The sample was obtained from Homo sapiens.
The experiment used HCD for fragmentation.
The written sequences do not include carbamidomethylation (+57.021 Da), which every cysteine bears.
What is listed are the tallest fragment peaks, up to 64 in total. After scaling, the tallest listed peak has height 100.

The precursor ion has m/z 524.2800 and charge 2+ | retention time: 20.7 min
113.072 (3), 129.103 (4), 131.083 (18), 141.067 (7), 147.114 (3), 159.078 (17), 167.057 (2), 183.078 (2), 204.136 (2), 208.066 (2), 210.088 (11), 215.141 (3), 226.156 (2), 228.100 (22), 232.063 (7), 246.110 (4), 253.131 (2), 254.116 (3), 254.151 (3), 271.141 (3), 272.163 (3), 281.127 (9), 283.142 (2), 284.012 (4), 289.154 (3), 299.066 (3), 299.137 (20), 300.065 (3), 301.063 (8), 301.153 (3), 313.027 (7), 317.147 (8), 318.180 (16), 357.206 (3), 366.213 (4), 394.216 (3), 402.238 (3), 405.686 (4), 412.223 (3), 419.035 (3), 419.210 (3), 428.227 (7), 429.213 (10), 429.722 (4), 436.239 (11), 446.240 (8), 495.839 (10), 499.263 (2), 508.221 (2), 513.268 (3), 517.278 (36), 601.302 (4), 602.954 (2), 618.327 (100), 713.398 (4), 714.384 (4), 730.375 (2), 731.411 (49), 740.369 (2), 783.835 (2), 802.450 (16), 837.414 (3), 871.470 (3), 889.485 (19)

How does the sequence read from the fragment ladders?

The precursor sits at m/z 524.2800 with charge 2+, so the neutral mass is 1046.545 Da.

y series, read from the C-terminus, starting from water plus a proton (19.018):
y1 147.114: +128.096 = K
y2 204.136: +57.022 = G
y3 318.180: +114.044 = N
y4 446.240: +128.060 = Q
y5 517.278: +71.038 = A
y6 618.327: +101.049 = T
y7 731.411: +113.084 = L/I
y8 802.450: +71.039 = A
y9 889.485: +87.035 = S
MH+ exceeds the last y ion by 158.07, corresponding to a gap, perhaps A + S, or G + T

b ions read from the N-terminal end; the starting point is a proton (1.007):
b2 159.078: +158.071 = a gap, perhaps A + S, or G + T
b3 246.110: +87.032 = S
b4 317.147: +71.037 = A
b 730.375: +413.228 = residues left unassigned
The last b ion falls 299.17 short of MH+ minus water, which corresponds to a gap, perhaps L/I + W

These singly charged ions give only part of the sequence: (158.071 Da)SALTAQNGK. Read L as L or I.

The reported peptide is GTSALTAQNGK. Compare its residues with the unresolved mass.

- GT: calculated 158.069, observed 158.071
The peptide's calculated mass is 1046.536 Da.

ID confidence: 0.99
Marked peaks:
618.327  y6
731.411  y7
517.278  y5
228.100  b3-H2O
299.137  b4-H2O
889.485  y9
131.083  a2
159.078  b2
802.450  y8
318.180  y3
436.239  y9-H2O 2+
429.213  y4-NH3
446.240  y4
317.147  b4
141.067  b2-H2O
428.227  y4-H2O
129.103  y1-H2O
713.398  y7-H2O
366.213  y7 2+
714.384  y7-NH3
246.110  b3
601.302  y6-NH3
272.163  internal SAL
215.141  internal LT
412.223  b5-H2O
513.268  b6-H2O
289.154  a4
357.206  y7-H2O 2+
254.151  internal SAL-H2O
147.114  y1
301.153  y3-NH3
871.470  y9-H2O
730.375  b8
204.136  y2